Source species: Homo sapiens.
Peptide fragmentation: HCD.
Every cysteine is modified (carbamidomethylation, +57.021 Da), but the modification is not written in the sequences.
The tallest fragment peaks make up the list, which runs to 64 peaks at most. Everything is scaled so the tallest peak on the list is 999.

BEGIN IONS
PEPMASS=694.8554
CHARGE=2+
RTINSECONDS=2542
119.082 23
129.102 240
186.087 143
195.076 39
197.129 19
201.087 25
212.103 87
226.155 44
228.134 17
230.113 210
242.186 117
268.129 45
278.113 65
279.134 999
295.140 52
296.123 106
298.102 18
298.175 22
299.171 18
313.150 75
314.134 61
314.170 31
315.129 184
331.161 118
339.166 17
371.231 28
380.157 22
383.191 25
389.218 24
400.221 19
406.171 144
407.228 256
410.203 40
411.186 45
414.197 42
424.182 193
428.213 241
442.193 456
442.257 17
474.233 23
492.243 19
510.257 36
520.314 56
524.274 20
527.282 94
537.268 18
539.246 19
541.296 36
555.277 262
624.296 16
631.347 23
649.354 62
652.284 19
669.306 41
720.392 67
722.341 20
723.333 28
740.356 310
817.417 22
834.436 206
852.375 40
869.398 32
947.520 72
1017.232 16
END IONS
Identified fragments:
y2: 279.134
y3: 407.228
y4: 520.314
y5: 649.354
y6: 720.392
y7: 834.436
y8: 947.520
b3: 314.134
b4: 442.193
b5: 555.277
b7: 740.356
b8: 869.398
y3-H2O: 389.218
y5-H2O: 631.347
b2-H2O: 195.076
b3-H2O: 296.123
b4-H2O: 424.182
b5-H2O: 537.268
b7-H2O: 722.341
b7-NH3: 723.333
b8-NH3: 852.375
a4: 414.197
a5: 527.282
int NA: 186.087
int AE: 201.087
int TQ-H2O: 212.103
int KP: 226.155
int IN: 228.134
int TQ: 230.113
int LK: 242.186
int INA: 299.171
int TTQ-H2O: 313.150
int AEL: 314.170
int NAE: 315.129
int TTQ: 331.161
int ELK: 371.231
int INAE: 428.213
Potential peptides:
* [Gln->pyro-Glu]-QTTQINAELKPY (confidence 99%)
Modified residues: cyclisation to pyroglutamate on the N-terminus | Chemical formula: C62H97N15O21 | Calculated monoisotopic mass: 1387.6983 Da | Error: -1.5 ppm | Backbone bonds with an ion: 8 of 11 | Taxon: Homo sapiens | Measured neutral mass: 1387.696 Da | Stretches of unproven order: Q1-T3, P11-Y12